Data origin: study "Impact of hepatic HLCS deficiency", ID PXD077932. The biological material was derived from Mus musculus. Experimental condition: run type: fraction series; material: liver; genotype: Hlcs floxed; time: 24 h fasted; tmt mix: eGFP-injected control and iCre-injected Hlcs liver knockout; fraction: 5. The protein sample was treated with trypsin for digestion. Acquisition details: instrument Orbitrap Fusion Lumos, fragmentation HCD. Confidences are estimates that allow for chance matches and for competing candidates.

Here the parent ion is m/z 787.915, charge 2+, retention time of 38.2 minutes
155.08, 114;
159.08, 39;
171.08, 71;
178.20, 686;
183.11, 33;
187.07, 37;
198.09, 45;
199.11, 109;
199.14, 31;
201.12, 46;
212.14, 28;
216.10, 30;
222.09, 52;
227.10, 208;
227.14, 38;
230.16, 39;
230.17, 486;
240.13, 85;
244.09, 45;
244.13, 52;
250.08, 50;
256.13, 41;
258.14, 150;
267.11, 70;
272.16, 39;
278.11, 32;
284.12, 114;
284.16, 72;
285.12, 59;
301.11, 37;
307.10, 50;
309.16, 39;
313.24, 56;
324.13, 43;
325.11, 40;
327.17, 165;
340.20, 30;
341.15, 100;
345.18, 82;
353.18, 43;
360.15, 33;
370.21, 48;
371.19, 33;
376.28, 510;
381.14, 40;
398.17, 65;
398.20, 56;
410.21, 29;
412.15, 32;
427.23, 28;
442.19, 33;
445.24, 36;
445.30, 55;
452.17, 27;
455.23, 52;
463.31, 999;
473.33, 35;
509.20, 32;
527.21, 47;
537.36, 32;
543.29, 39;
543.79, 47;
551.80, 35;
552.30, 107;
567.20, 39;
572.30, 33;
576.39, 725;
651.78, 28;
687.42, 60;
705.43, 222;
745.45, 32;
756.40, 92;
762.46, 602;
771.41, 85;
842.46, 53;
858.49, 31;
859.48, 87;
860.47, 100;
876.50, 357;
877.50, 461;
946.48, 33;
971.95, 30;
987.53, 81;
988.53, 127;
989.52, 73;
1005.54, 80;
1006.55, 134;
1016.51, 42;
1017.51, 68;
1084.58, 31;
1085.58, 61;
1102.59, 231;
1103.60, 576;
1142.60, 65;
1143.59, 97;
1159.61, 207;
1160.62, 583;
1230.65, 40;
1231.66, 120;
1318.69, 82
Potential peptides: {"SGLSAGPENGELSK[TMT6plex]": 0.99}
Modifications: a TMT 6/10/11-plex tag on K14 | Chemical formula: C63[13C]4H112N17[15N]O25 | Calculated mass: 1573.8151 Da | Cleavages seen: 11 of 13 | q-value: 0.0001 | Protein match: Signal recognition particle receptor subunit alpha (Srpra, Q9DBG7) | Organism: Mus musculus | Measured neutral mass: 1573.815 Da | Order not fixed by the main ion series: S1-L3
Peak identities:
155.08	internal GP
159.08	internal SA
183.11	internal LS-H2O
187.07	internal GE
198.09	internal SAG-H2O
199.11	internal PE-CO
201.12	internal LS
216.10	internal SAG
227.10	internal PE
230.17	intact tag
240.13	b3-H2O+
244.09	internal EN
258.14	b3+
272.16	internal LSA
284.12	internal GPE
301.11	internal ENG
327.17	b4-H2O+
341.15	internal PEN
345.18	b4+
376.28	y1+
398.17	internal GPEN
398.20	b5-H2O+
445.30	y2-H2O+
455.23	b6-H2O+
463.31	y2+
527.21	internal PENGE
543.29	y8-NH3++
543.79	y8-NH3++ iso1
551.80	y8++
576.39	y3+
687.42	y4-H2O+
705.43	y4+
762.46	y5+
858.49	y6-H2O+
859.48	y6-NH3+
876.50	y6+
987.53	y7-H2O+
1005.54	y7+
1084.58	y8-H2O+
1102.59	y8+
1142.60	y9-NH3+
1159.61	y9+
1230.65	y10+